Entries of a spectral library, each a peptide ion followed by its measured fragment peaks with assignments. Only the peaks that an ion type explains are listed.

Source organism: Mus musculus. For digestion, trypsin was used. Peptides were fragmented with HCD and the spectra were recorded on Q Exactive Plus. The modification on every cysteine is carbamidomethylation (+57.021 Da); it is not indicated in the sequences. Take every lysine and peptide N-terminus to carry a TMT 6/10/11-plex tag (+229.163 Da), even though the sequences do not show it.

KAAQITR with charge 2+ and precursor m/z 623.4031
101.071 52 Imm-Q
112.087 109 Imm-R-NH3
158.092 79 y1-NH3
175.118 913 y1
230.169 556 cleaved tag
259.138 97 y2-NH3
276.165 120 y2
429.282 761 b4(2+)
485.823 292 b5(2+)
527.342 56 b6-H2O(2+)
536.350 155 b6(2+)
587.425 201 b1
588.344 54 y5
614.397 94 p-H2O(2+)
614.890 999 p-NH3(2+)
658.460 80 b2
659.382 146 y6
729.498 76 b3
857.556 225 b4
942.644 51 a5
970.636 102 b5
Probability: 0.99

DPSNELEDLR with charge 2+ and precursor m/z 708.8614
102.055 51 Imm-E
112.087 31 Imm-R-NH3
158.092 86 y1-NH3
175.119 335 y1
185.092 27 PS internal
201.123 33 DL-CO internal
229.118 21 DL internal
230.170 250 cleaved tag
245.077 21 ED internal
271.176 80 y2-NH3
288.203 999 y2
345.197 455 b1
403.230 47 y3
428.178 33 PSNE internal
529.283 29 b3
541.262 24 PSNEL internal
643.323 49 b4
645.357 41 y5
744.371 34 a5
772.366 126 b5
885.452 41 b6
1014.493 43 b7
1072.526 250 y9
1129.520 198 b8
Probability: 0.99

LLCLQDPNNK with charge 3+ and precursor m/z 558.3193
101.071 100 Imm-Q
133.043 184 Imm-C(cam)
184.108 51 PN-CO internal
185.092 44 DP-CO internal
212.102 163 PN internal
213.086 45 DP internal
230.169 999 cleaved tag
244.092 94 QD internal
315.258 100 a1
327.128 46 DPN internal
342.696 122 y4-NH3(2+)
343.253 361 b1
351.210 191 y4(2+)
376.274 341 y1
456.337 449 b2
473.292 62 y2-NH3
490.317 348 y2
587.336 95 y3-NH3
588.373 128 a3
604.360 274 y3
616.367 648 b3
684.386 92 y4-NH3
701.410 438 y4
729.450 168 b4
816.440 66 y5
857.508 78 b5
972.533 166 b6
Probability: 0.99

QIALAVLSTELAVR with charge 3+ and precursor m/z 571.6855
143.117 81 AV-CO internal
158.092 80 y1-NH3
161.091 40 ST-CO internal
171.076 63 ST-H2O internal
171.112 56 AV internal
173.128 31 LS-CO internal
175.118 379 y1
185.128 61 IA internal
185.164 52 VL-CO internal
189.086 42 ST internal
201.123 38 LS internal
213.159 32 VL internal
230.170 125 cleaved tag
231.097 69 TE internal
257.160 83 y2-NH3
274.186 90 y2
300.118 80 STE-H2O internal
318.129 78 STE internal
328.197 72 y3-NH3
330.233 62 a1
344.181 31 TEL internal
345.223 109 y3
358.228 252 b1
431.214 49 LSTE internal
443.316 46 a2
458.307 305 y4
471.311 374 b2
514.351 49 a3
542.348 789 b3
569.339 35 y5-H2O
587.349 159 y5
627.436 43 a4
655.432 837 b4
688.396 232 y6
698.473 44 a5
726.468 999 b5
775.428 540 y7
825.537 317 b6
888.511 255 y8
987.580 48 y9
Probability: 0.99

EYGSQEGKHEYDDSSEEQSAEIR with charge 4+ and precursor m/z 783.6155
101.072 174 Imm-Q
102.056 259 Imm-E
110.072 646 Imm-H
136.076 117 Imm-Y
158.092 130 y1-NH3
175.119 667 y1
230.170 589 cleaved tag
267.108 117 HE internal
271.176 104 y2-NH3
288.203 999 y2
343.186 99 y6-H2O(2+)
359.213 256 b1
415.287 135 GK internal
417.246 213 y3
488.283 309 y4
492.261 621 b9(3+)
522.276 139 b2
535.276 908 b10(3+)
575.315 852 y5
579.298 284 b3
589.630 213 b11(3+)
627.972 493 b12(3+)
648.319 118 b4-H2O
666.316 790 b13(3+)
669.359 876 b8(2+)
686.346 257 y6-NH3
695.323 176 b14(3+)
695.659 259 b14(3+) M+1
703.373 515 y6
737.887 267 b9(2+)
767.348 268 b16(3+)
779.112 109 p-H2O(4+)
779.364 187 p-NH3(4+)
779.613 177 p-NH3(4+) M+1
794.389 251 b5
802.410 187 b10(2+)
810.364 218 b17(3+)
814.403 142 y7-H2O
832.416 592 y7
923.431 178 b6
941.456 135 b12(2+)
961.459 304 y8
998.969 228 b13(2+)
1048.491 217 y9
1135.520 227 y10
1250.556 178 y11
1365.578 98 y12
1528.636 134 y13
Probability: 0.99